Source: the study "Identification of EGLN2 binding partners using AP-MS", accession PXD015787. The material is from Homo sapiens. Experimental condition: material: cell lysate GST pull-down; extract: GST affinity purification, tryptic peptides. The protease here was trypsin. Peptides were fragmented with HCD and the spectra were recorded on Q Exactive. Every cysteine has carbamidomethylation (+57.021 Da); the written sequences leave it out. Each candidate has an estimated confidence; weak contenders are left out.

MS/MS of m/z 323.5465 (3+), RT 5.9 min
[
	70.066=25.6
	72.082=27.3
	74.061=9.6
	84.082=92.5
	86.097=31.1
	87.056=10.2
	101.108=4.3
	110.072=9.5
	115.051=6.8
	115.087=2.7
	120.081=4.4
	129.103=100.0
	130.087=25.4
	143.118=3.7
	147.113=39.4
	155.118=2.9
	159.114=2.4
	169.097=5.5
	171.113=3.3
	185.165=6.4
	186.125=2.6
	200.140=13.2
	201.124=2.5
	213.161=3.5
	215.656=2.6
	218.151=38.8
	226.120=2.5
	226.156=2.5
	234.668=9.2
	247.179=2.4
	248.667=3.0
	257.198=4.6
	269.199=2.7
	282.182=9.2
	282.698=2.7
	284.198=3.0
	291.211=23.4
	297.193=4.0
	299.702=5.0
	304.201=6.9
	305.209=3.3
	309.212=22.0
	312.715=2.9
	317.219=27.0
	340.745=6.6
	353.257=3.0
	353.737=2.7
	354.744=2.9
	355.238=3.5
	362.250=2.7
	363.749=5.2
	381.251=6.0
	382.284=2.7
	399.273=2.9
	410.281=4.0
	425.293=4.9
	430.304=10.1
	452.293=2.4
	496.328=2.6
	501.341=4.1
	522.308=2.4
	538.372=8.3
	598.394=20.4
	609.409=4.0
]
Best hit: [Carbamyl]-AKKPALVAK, probability 55%; AK[Carbamyl]KPALVAK, probability 30%; none of these, probability 15%
Neutral mass: 967.618 Da
Identified fragments (best match):
- 147.11: y1
- 74.06: y1++
- 218.15: y2
- 317.22: y3
- 159.11: y3++
- 430.30: y4
- 215.66: y4++
- 501.34: y5
- 598.39: y6
- 299.70: y6++
- 363.75: y7++
- 115.05: b1
- 186.13: b3++
- 129.10: y1-H2O
- 130.09: y1-NH3
- 200.14: y2-H2O
- 201.12: y2-NH3
- 355.24: y7-NH3++
- 226.12: b2-NH3
- 522.31: b5-NH3
- 87.06: a1
- 143.12: internal-VA-CO
- 169.10: internal-PA
- 171.11: internal-VA
- 185.17: internal-LV-CO
- 213.16: internal-LV
- 226.16: internal-KP
- 257.20: internal-KK
- 282.18: internal-PAL
- 284.20: internal-ALV
- 297.19: internal-KPA
- 381.25: internal-PALV
- 410.28: internal-KPAL
- 70.07: immonium P
- 72.08: immonium V
- 84.08: immonium K-NH3
- 86.10: immonium L/I
- 101.11: immonium K